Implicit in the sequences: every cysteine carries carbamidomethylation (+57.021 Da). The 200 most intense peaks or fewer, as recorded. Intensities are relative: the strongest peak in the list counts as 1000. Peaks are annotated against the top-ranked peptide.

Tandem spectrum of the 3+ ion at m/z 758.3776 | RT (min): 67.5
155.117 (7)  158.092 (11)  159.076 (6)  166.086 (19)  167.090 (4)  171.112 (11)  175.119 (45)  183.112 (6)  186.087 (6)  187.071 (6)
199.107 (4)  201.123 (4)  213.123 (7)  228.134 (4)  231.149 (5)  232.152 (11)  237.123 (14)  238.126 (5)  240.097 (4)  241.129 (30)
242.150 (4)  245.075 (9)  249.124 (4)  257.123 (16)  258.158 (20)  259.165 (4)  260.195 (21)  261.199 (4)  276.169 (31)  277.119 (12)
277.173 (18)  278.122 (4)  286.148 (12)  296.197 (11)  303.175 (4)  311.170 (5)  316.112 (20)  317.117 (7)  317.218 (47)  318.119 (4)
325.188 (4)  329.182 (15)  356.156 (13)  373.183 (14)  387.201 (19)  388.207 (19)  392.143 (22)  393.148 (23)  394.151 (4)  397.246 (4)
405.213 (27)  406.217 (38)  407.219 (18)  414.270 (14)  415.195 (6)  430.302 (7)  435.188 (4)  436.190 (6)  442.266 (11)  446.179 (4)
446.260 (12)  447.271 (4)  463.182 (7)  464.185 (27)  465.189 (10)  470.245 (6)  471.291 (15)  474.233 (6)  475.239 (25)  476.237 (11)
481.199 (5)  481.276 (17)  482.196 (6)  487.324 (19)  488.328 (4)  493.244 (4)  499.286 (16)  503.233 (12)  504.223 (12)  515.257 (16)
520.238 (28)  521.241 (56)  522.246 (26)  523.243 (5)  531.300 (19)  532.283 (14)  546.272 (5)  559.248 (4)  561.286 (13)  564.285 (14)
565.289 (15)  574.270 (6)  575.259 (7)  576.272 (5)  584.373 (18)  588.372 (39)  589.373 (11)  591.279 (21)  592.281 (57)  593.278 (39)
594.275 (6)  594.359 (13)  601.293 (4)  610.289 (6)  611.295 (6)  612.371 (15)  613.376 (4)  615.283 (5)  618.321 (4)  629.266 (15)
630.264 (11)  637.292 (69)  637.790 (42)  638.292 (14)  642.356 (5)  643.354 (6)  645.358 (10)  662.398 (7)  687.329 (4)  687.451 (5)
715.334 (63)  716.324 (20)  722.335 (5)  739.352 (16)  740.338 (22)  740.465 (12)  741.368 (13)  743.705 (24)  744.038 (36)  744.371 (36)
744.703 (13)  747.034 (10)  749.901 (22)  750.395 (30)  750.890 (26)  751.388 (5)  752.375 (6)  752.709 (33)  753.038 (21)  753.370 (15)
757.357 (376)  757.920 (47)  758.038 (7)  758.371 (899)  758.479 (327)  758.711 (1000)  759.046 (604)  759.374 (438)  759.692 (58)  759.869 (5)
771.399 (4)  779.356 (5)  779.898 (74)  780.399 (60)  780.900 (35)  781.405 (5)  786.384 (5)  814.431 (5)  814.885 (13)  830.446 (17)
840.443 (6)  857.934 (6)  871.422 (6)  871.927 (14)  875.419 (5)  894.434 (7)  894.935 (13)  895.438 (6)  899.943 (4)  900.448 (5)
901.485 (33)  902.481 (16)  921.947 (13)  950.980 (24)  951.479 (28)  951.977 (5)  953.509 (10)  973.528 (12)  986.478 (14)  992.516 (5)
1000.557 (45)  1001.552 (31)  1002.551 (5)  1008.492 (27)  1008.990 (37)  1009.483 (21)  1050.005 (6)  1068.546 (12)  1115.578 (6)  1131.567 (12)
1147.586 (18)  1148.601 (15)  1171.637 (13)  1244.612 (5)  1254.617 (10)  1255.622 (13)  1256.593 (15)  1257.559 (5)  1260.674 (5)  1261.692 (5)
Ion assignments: 175.119 y1; 303.175 y2; 532.283 y4; 645.358 y5; 830.446 y7; 901.485 y8; 1000.557 y9; 1115.578 y10; 1244.612 y11; 779.898 y14^2; 894.434 y17^2; 950.980 y18^2; 1008.492 y19^2; 258.158 b2; 373.183 b3; 715.334 b7; 515.257 b10^2; 637.292 b12^2; 722.335 b14^2; 779.356 b15^2; 814.885 b16^2; 871.422 b17^2; 921.947 b18^2; 1050.005 b20^2; 158.092 y1-NH3; 286.148 y2-NH3; 241.129 b2-NH3; 356.156 b3-NH3; 752.375 p-H2O^3; 752.709 p-NH3^3; 228.134 internal-LGG; 257.123 internal-ANA; 637.790 b12^2 M+1; 638.292 b12^2 M+2; 753.038 p-NH3^3 M+1; 753.370 p-NH3^3 M+2; 780.399 y14^2 M+1; 780.900 y14^2 M+2; 781.405 y14^2 M+3; 894.935 y17^2 M+1; 895.438 y17^2 M+2; 902.481 y8 M+1; 951.479 y18^2 M+1; 951.977 y18^2 M+2; 1001.552 y9 M+1; 1002.551 y9 M+2; 1008.990 y19^2 M+1; 1009.483 y19^2 M+2
Suggested sequence: TRDLGGDASREDVANALTQQR (firm, 99%)
Modified residues: none | Calculated monoisotopic mass: 2272.1156 Da | Precursor mass error: -2.0 ppm | Bonds covered: 15 of 20 | Taxon: Ruegeria pomeroyi | Neutral mass: 2272.111 Da | Stretches of unproven order: T1-R2, G5-D7, A8-R10

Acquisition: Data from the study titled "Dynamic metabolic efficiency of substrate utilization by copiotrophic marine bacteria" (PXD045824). Species listed for the study: Alteromonas macleodii and Ruegeria pomeroyi DSS-3. Sample details: strain: DSS-3; material: cells; medium: acetate. Digestion enzyme: trypsin. Mass spectrometer used: Orbitrap Fusion.